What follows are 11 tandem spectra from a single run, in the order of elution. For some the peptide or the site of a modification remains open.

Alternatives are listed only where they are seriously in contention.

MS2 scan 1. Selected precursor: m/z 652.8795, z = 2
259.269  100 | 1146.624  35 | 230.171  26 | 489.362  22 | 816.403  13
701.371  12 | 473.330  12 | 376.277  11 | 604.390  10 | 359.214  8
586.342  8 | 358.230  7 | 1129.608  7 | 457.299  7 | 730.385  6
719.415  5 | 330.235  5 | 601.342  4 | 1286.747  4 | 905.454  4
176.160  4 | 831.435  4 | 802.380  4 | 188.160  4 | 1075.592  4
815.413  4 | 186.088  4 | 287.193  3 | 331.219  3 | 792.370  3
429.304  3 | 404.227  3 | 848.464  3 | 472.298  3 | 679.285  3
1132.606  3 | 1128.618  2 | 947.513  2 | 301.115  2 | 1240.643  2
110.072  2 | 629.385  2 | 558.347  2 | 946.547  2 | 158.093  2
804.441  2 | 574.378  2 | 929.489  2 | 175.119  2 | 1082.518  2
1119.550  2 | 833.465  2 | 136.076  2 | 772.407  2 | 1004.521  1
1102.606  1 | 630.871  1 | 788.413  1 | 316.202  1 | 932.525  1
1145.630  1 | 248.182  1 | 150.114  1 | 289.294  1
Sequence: [TMT6plex]-GAVEN[Deamidated]N[Deamidated]LK[TMT6plex] [very strong]
Modified residues: a TMT 6/10/11-plex tag on the N-terminus, deamidation on N5, deamidation on N6 and a TMT 6/10/11-plex tag on K8
Elemental formula: C51[13C]8H99N11[15N]2O19
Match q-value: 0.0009
Organism: Bacillus subtilis
Order not shown by the fragments: none
Identified fragments:
230.171	intact tag
287.193	b1+
330.235	a2+
358.230	b2+
376.277	y1+
429.304	a3+
457.299	b3+
489.362	y2+
558.347	a4+
586.342	b4+
604.390	y3+
701.371	b5+
719.415	y4+
816.403	b6+
831.435	y5-NH3+
848.464	y5+
929.489	b7+

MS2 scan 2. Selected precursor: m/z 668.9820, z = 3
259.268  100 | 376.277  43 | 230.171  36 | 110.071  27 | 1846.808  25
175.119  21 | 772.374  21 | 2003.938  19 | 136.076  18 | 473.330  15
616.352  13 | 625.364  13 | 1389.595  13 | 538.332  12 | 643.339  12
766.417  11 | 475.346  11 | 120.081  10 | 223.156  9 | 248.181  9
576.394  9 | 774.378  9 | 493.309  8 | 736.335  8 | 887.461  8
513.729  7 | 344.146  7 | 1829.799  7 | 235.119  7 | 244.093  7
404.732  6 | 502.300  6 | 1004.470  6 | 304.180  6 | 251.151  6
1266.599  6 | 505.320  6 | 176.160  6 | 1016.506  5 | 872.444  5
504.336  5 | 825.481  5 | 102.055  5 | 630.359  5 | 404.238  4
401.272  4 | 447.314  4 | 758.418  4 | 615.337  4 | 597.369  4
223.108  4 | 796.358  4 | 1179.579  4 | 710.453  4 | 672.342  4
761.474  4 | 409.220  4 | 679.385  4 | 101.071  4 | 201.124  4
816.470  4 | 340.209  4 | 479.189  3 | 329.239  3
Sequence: [TMT6plex]-VTADFTDTEPSAQSER + a sodium ion in place of a proton (+21.982 Da) (site open) [very weak]
Identified fragments:
101.071	imm. Q
102.055	imm. E
120.081	imm. F
175.119	y1+
230.171	intact tag
329.239	b1+
473.330	a3+
513.729	y9++
616.352	b4+
774.378	y7+
1389.595	y12+

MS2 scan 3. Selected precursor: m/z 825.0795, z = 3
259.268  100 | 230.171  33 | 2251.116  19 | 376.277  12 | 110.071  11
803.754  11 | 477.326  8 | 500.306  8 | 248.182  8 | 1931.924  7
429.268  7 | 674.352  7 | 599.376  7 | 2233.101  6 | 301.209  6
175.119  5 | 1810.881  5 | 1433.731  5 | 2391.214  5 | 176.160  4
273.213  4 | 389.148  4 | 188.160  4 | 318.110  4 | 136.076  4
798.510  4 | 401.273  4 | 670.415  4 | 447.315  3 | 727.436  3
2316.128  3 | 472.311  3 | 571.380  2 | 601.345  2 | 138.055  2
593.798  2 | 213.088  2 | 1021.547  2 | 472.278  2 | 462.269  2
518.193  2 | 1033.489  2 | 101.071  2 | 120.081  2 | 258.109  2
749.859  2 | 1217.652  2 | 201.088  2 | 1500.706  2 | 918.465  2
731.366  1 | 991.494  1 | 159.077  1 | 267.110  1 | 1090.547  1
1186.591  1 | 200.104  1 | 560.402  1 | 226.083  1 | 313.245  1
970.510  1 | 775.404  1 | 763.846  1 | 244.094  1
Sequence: [TMT6plex]-AQAVAGVM[Oxidation]GGAESEVQEDTK[TMT6plex] and a sodium ion in place of a proton (+21.982 Da), position not fixed by the fragments [strong]
Organism: Bacillus subtilis
Identified fragments:
101.071	imm. Q
230.171	intact tag
273.213	a1+
301.209	b1+
376.277	y1+
401.273	a2+
429.268	b2+
472.311	a3+
477.326	y2+
500.306	b3+
571.380	a4+
593.798	y8++
599.376	b4+
670.415	b5+
727.436	b6+
803.754	prec-CH4SO+++
1186.591	y8+
1500.706	y12+
1810.881	y16-CH4SO+

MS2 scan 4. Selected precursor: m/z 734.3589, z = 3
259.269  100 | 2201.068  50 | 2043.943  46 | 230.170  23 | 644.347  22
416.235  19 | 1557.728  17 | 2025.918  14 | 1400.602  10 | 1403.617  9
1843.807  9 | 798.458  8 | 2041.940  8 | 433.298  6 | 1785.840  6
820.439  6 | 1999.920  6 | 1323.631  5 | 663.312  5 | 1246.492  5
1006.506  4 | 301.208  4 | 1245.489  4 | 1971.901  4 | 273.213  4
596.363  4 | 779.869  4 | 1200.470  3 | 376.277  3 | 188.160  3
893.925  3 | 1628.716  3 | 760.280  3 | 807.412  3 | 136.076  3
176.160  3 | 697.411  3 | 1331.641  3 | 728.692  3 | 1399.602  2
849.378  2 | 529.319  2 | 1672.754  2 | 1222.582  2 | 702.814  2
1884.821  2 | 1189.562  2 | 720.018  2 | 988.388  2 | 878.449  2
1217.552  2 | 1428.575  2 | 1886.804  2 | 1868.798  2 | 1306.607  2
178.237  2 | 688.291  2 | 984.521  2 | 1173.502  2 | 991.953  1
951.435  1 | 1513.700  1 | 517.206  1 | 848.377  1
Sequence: [TMT6plex]-ADIDYATSEADTTYGK[TMT6plex] + a sodium ion in place of a proton (+21.982 Da) (site open) [strong]
Organism: Bacillus subtilis
Identified fragments:
136.076	imm. Y
230.170	intact tag
273.213	a1+
301.208	b1+
376.277	y1+
416.235	b2+
433.298	y2+
529.319	b3+
596.363	y3+
644.347	b4+
697.411	y4+
728.692	prec-NH3+++
798.458	y5+
807.412	b5+
878.449	b6+
984.521	y7+
1189.562	a9+
1217.552	b9+
1222.582	y9+
1306.607	y10-NH3+
1323.631	y10+
1403.617	b11+
1557.728	y12+
1672.754	y13+
1785.840	y14+
2201.068	prec+

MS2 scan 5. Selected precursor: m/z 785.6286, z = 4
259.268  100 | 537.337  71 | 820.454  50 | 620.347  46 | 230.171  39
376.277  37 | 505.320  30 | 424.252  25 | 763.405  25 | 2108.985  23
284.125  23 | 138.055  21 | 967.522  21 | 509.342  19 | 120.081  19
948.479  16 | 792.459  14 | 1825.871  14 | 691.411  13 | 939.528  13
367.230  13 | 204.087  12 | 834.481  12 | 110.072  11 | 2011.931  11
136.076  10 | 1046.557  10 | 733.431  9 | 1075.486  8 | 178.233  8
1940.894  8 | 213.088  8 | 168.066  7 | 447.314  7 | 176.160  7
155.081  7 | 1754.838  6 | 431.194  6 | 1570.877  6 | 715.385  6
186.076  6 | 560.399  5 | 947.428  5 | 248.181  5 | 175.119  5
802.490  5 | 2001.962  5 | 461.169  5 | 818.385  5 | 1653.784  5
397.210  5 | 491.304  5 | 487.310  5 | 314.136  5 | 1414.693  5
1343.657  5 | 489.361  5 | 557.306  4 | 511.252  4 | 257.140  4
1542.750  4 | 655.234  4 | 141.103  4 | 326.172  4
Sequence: [TMT6plex]-HGLPGEFPADAM[Oxidation]EQASSTPDTIDEK[TMT6plex] + a sodium ion in place of a proton (+21.982 Da) (site open) [strong]
Organism: Bacillus subtilis
Identified fragments:
110.072	imm. H
120.081	imm. F
155.081	internal PG
230.171	intact tag
284.125	internal PGE
367.230	b1+
376.277	y1+
397.210	internal LPGE
424.252	b2+
431.194	internal PGEF
487.310	y2-H2O+
505.320	y2+
509.342	a3+
537.337	b3+
620.347	y3+
691.411	b5+
733.431	y4+
792.459	a6+
820.454	b6+
834.481	y5+
939.528	a7+
967.522	b7+
1046.557	b8-H2O+
1343.657	y10+
1414.693	y11+
1542.750	y12+
1653.784	y13-H2O+
1754.838	y14-CH4SO+
1825.871	y15-CH4SO+
1940.894	y16-CH4SO+
2011.931	y17-CH4SO+
2108.985	y18-CH4SO+

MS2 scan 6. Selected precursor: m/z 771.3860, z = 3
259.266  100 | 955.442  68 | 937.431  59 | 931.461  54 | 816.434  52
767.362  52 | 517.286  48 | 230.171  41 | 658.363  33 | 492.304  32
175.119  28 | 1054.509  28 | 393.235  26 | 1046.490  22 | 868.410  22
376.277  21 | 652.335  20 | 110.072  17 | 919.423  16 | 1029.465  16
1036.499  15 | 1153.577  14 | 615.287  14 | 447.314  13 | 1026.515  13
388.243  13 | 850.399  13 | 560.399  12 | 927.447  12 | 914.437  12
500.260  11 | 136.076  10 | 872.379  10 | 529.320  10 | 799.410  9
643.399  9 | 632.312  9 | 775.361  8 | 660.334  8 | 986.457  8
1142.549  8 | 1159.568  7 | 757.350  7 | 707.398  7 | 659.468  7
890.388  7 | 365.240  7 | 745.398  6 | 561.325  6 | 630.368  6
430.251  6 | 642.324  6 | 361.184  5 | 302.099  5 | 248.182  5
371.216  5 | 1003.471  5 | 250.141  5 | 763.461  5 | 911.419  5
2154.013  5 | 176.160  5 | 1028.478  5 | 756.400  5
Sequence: [TMT6plex]-YVC[Carbamidomethyl]DTSVVLN[Deamidated]DALDEGRR [very strong]
Modified residues: a TMT 6/10/11-plex tag on the N-terminus, carbamidomethylation on C3 and deamidation on N10
Elemental formula: C94[13C]4H159N26[15N]O35S
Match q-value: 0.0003
Organism: Bacillus subtilis
Order not shown by the fragments: G16-R17
Identified fragments:
136.076	imm. Y
175.119	y1+
230.171	intact tag
250.141	y4-H2O++
302.099	internal N[Deamidated]DA
365.240	a1+
371.216	y3-NH3+
388.243	y3+
393.235	b1+
492.304	b2+
500.260	y4-NH3+
517.286	y4+
615.287	y5-NH3+
632.312	y5+
652.335	b3+
745.398	y6+
767.362	b4+
799.410	y7-NH3+
816.434	y7+
850.399	b5-H2O+
868.410	b5+
914.437	y8-NH3+
927.447	a6+
931.461	y8+
937.431	b6-H2O+
955.442	b6+
1026.515	a7+
1028.478	y9-H2O+
1029.465	y9-NH3+
1036.499	b7-H2O+
1046.490	y9+
1054.509	b7+
1142.549	y10-NH3+
1153.577	b8+
1159.568	y10+

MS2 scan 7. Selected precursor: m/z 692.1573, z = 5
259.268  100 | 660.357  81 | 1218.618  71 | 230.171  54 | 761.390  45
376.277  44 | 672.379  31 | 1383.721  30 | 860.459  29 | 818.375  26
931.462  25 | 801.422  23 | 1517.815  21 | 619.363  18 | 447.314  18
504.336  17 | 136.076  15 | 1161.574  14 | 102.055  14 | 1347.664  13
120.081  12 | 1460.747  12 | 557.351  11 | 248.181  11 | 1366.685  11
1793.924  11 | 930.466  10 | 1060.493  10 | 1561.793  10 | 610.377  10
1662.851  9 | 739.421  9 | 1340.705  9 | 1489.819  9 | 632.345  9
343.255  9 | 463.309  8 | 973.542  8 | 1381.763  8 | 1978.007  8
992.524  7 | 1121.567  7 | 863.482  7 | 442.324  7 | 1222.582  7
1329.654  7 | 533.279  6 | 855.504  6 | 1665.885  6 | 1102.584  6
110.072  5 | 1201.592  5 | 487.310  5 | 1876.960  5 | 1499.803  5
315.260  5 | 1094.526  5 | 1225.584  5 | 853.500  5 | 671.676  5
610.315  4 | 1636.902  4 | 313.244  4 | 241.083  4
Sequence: [TMT6plex]-IVDDEEETK[TMT6plex]FETTLEPEEERDSK[TMT6plex] selected as M+1 [very strong]
Modified residues: a TMT 6/10/11-plex tag on the N-terminus, a TMT 6/10/11-plex tag on K9 and a TMT 6/10/11-plex tag on K23
Elemental formula: C140[13C]12H242N31[15N]3O56
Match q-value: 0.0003
Organism: Bacillus subtilis
Order not shown by the fragments: E7-K9, F10-E11, E19-D21
Identified fragments:
102.055	imm. E
120.081	imm. F
230.171	intact tag
315.260	a1+
343.255	b1+
376.277	y1+
442.324	b2+
463.309	y2+
557.351	b3+
672.379	b4+
801.422	b5+
863.482	y5+
930.466	b6+
931.462	b6+ isotope
992.524	y6+
1121.567	y7+
1201.592	y8-NH3+
1218.618	y8+
1329.654	y9-H2O+
1347.664	y9+
1460.747	y10+
1489.819	a9+
1499.803	b9-H2O+
1517.815	b9+
1561.793	y11+
1662.851	y12+
1793.924	b11+
1876.960	b12-H2O+
1978.007	b13-H2O+

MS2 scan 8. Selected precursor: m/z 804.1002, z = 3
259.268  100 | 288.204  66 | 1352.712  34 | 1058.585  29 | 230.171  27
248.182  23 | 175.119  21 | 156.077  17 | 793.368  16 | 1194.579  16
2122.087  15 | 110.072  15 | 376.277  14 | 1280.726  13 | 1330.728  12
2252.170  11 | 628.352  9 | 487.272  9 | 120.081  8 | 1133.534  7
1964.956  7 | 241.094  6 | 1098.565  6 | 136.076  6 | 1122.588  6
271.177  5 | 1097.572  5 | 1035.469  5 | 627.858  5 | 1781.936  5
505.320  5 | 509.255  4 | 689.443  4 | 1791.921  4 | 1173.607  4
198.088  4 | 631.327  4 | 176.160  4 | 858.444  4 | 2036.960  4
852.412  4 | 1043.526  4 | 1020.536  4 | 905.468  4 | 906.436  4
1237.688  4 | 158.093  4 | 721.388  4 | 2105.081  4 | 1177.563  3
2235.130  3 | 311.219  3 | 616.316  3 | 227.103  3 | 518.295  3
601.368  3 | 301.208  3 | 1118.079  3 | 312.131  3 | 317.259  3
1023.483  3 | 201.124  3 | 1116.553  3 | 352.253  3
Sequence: [TMT6plex]-AADELEK[TMT6plex]DGISAEVVDLR plus a sodium ion in place of a proton (+21.982 Da), site not determined [weak]
Identified fragments:
158.093	y1-NH3+
175.119	y1+
230.171	intact tag
271.177	y2-NH3+
288.204	y2+
301.208	b1+
487.272	b3+
601.368	y5+
616.316	b4+
905.468	b13++
1058.585	y10+
1173.607	y11+
1237.688	b7+
1352.712	b8+
1791.921	b13-H2O+
2105.081	b16-H2O+

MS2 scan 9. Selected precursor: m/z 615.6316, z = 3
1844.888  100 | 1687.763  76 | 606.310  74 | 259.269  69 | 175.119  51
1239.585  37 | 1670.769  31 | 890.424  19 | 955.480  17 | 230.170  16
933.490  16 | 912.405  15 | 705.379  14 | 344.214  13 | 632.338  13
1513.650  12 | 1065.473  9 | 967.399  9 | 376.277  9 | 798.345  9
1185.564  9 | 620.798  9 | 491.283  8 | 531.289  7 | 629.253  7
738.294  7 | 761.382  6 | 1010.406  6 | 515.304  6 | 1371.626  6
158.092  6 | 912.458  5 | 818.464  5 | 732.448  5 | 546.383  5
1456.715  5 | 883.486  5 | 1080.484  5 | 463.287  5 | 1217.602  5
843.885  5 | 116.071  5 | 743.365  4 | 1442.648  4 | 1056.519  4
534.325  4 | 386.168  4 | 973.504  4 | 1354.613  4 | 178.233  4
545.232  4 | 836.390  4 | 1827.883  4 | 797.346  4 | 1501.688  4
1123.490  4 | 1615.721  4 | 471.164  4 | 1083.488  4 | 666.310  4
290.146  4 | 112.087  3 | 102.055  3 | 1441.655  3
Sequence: [TMT6plex]-NFDVLDEETGLADR plus a sodium ion in place of a proton (+21.982 Da), site not determined [strong]
Organism: Bacillus subtilis
Identified fragments:
102.055	imm. E
112.087	imm. R-NH3
158.092	y1-NH3+
175.119	y1+
230.170	intact tag
290.146	y2+
344.214	b1+
463.287	a2+
491.283	b2+
531.289	y5+
606.310	b3+
632.338	y6+
705.379	b4+
743.365	y7-H2O+
761.382	y7+
818.464	b5+
890.424	y8+
955.480	b6+
1010.406	y9-NH3+
1123.490	y10-NH3+
1239.585	y11+
1354.613	y12+
1371.626	b10+
1501.688	y13+
1670.769	b13+
1844.888	prec+

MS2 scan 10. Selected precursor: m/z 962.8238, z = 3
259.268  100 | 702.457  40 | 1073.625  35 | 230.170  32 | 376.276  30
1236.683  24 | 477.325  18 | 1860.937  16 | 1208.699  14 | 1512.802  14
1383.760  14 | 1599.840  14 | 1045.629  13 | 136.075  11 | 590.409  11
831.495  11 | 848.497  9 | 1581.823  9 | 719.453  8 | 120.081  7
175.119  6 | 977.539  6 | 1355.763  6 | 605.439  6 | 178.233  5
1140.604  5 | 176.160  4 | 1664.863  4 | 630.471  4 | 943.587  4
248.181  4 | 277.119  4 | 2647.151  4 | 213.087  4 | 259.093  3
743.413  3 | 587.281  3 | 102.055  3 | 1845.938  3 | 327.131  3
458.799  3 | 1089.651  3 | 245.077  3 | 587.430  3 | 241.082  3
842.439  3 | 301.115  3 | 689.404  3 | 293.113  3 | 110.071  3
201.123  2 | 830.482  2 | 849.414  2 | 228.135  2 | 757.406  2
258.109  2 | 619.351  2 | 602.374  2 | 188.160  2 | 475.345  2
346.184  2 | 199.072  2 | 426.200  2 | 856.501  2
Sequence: [TMT6plex]-K[TMT6plex]N[Deamidated]ELEYFESM[Oxidation]YEEEITK[TMT6plex] [very strong]
Modified residues: a TMT 6/10/11-plex tag on the N-terminus, a TMT 6/10/11-plex tag on K1, deamidation on N2, oxidation on M10 and a TMT 6/10/11-plex tag on K17
Elemental formula: C121[13C]12H203N22[15N]3O43S
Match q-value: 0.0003
Organism: Bacillus subtilis
Order not shown by the fragments: L4-E5
Identified fragments:
102.055	imm. E
120.081	imm. F
136.075	imm. Y
230.170	intact tag
241.082	internal EE-H2O
245.077	internal N[Deamidated]E
259.093	internal EE
277.119	internal FE
293.113	internal EY
376.276	y1+
477.325	y2+
587.430	b1+
590.409	y3+
702.457	b2+
719.453	y4+
830.482	y5-H2O+
831.495	b3+
848.497	y5+
977.539	y6+
1045.629	a5+
1073.625	b5+
1140.604	y7+
1208.699	a6+
1236.683	b6+
1355.763	a7+
1383.760	b7+
1512.802	b8+
1581.823	b9-H2O+
1599.840	b9+
1845.938	b11-CH4SO+

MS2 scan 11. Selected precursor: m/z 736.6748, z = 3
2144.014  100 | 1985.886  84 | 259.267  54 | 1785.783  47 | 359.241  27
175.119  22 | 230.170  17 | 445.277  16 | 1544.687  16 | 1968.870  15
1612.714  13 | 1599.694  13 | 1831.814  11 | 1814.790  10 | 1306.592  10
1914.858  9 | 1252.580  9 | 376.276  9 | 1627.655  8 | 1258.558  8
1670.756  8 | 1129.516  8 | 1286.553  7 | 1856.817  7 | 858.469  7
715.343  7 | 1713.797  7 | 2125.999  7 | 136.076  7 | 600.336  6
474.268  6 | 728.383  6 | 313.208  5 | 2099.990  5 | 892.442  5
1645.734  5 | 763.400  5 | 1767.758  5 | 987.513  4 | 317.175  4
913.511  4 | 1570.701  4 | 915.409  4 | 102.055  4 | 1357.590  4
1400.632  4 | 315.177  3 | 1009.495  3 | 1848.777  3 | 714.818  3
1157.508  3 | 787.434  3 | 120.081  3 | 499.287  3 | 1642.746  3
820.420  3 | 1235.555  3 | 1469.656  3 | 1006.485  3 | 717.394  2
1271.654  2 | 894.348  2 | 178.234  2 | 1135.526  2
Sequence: [TMT6plex]-M[Oxidation]WTYENEEAAIEDALR plus a sodium ion in place of a proton (+21.982 Da), site not determined [strong]
Organism: Bacillus subtilis
Identified fragments:
102.055	imm. E
136.076	imm. Y
175.119	y1+
230.170	intact tag
359.241	y3+
474.268	y4+
499.287	b2-CH4SO+
600.336	b3-CH4SO+
715.343	prec-CH4SO+++
763.400	b4-CH4SO+
787.434	y7+
858.469	y8+
892.442	b5-CH4SO+
987.513	y9+
1006.485	b6-CH4SO+
1157.508	b7-CH4SO+
1235.555	y11-NH3+
1252.580	y11+
1286.553	b8-CH4SO+
1357.590	b9-CH4SO+
1544.687	y13+
1645.734	y14+
1670.756	b12-CH4SO+
1785.783	b13-CH4SO+
1814.790	y15-NH3+
1831.814	y15+
1856.817	b14-CH4SO+

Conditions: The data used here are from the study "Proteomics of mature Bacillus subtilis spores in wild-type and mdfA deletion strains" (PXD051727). Sample: Bacillus subtilis PY79. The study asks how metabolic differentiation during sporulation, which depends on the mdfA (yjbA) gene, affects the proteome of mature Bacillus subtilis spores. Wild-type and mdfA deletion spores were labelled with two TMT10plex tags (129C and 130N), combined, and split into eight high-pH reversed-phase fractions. Digestion protease: trypsin. Spectrometer: Orbitrap Fusion.